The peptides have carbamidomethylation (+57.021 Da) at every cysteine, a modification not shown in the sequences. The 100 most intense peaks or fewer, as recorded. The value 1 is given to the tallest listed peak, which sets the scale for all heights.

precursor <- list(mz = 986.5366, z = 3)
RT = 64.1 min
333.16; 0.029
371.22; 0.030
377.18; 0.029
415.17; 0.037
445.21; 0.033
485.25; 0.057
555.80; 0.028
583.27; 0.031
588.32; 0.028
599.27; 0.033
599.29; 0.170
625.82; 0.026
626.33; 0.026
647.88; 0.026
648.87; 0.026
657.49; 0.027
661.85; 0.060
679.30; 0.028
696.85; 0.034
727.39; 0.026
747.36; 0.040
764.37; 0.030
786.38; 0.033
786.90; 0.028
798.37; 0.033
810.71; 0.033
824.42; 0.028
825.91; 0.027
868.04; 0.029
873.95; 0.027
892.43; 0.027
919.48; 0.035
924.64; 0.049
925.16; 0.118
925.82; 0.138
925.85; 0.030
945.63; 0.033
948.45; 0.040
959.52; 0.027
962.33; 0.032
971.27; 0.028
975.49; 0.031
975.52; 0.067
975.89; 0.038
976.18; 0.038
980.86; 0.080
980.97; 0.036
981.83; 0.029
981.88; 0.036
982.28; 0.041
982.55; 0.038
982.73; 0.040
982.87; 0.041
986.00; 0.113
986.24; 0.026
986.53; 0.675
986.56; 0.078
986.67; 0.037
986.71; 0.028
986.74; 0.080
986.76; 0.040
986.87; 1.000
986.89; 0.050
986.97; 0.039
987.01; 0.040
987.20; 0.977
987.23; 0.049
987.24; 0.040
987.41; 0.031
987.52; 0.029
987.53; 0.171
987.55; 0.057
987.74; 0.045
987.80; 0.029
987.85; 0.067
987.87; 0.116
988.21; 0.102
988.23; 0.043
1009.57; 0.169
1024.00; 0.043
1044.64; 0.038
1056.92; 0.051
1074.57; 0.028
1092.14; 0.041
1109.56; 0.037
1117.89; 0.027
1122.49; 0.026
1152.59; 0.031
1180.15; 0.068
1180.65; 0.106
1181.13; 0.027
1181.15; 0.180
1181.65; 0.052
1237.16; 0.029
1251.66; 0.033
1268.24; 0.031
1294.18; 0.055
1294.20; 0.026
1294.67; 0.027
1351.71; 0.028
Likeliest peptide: LAWNNPNVEIVAINDLTAPETTAHLLK
P(correct): 0.90
Could also be: -
PTMs: none | Monoisotopic mass: 2956.5658 Da | Error: +7.5 ppm | Share of listed intensity explained: 25% | Bonds covered: 6 of 26 | Species: Candidatus Lokiarchaeum | Neutral mass: 2956.588 Da | Order not shown by the fragments: L1-A2, P6-D15, L16-A18, P19-K27
Peaks accounted for: 485.25 -> b4+, 599.29 -> b5+, 647.88 -> y12++, 892.43 -> b8-NH3+, 925.16 -> y25+++, 980.86 -> parent-NH3+++, 986.53 -> parent+++, 1009.57 -> y9+, 1180.15 -> y22++, 1180.65 -> y22++ M+1, 1181.15 -> y22++ M+2, 1181.65 -> y22++ M+3, 1237.16 -> y23++, 1294.18 -> y24++

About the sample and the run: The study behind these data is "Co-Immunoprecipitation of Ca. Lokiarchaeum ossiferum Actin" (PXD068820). Species sampled: Candidatus Lokiarchaeum ossiferum. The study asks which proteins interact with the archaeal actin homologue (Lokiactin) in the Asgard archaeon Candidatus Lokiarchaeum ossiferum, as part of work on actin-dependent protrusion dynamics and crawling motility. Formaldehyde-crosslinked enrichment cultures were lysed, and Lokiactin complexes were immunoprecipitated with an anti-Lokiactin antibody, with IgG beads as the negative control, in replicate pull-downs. Experimental condition: material: formaldehyde-crosslinked cell lysate; treatment: anti-Lokiactin antibody pull-down; extract: immunoprecipitation, on-bead digest. Proteolytic enzyme: trypsin. MS used: timsTOF HT.